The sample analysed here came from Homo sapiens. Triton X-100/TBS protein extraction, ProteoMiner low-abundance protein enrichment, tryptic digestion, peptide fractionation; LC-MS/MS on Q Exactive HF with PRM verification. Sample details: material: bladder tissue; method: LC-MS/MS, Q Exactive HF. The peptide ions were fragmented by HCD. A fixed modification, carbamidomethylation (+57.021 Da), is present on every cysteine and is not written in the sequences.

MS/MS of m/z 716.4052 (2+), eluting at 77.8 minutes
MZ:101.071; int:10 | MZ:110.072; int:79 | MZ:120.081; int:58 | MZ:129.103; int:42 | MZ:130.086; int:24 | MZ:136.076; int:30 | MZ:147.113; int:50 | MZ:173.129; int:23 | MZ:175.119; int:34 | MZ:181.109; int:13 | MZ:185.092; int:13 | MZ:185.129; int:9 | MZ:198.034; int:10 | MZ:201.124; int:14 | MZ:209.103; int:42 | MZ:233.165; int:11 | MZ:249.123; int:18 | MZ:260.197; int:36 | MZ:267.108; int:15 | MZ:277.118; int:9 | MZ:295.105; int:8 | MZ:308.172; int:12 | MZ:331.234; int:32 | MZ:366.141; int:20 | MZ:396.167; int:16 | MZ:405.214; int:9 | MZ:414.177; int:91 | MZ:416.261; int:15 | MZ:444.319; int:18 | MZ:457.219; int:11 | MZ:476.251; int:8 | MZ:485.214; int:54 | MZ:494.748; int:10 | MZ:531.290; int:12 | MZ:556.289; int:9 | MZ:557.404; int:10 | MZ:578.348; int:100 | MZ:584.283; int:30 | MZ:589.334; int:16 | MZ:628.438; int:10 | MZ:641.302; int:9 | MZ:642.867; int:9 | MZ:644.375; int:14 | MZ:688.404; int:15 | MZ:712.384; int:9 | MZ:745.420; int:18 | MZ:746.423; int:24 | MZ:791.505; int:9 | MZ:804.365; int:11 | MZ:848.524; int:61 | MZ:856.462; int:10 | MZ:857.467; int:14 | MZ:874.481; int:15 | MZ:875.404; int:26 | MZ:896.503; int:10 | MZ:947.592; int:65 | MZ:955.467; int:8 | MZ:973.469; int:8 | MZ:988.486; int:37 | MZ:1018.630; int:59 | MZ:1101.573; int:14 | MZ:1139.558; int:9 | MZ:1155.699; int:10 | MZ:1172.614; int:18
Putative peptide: FEHAVGYALLALK 0.99
Theoretical neutral mass: 1430.7922 Da
Precursor error: +2.6 ppm
Explained intensity: 77%
Bond coverage: 12 of 12
Protein: Nucleolar protein 56 (NOP56, O00567)
Residues: 8-20
Measured neutral mass: 1430.796 Da
Ion assignments: 110.07: immonium H, 120.08: immonium F, 129.10: y1-H2O, 130.09: y1-NH3, 136.08: immonium Y, 147.11: y1, 181.11: int. HA-CO, 185.13: int. AL, 209.10: int. HA, 249.12: a2, 260.20: y2, 267.11: int. EH, 277.12: b2, 308.17: int. HAV, 331.23: y3, 396.17: b3-H2O, 405.21: int. GYAL, 414.18: b3, 444.32: y4, 457.22: a4, 485.21: b4, 494.75: b9++, 556.29: a5, 557.40: y5, 578.35: y11++, 584.28: b5, 628.44: y6, 641.30: b6, 642.87: y12++, 791.51: y7, 804.37: b7, 848.52: y8, 875.40: b8, 947.59: y9, 988.49: b9, 1018.63: y10, 1101.57: b10, 1155.70: y11, 1172.61: b11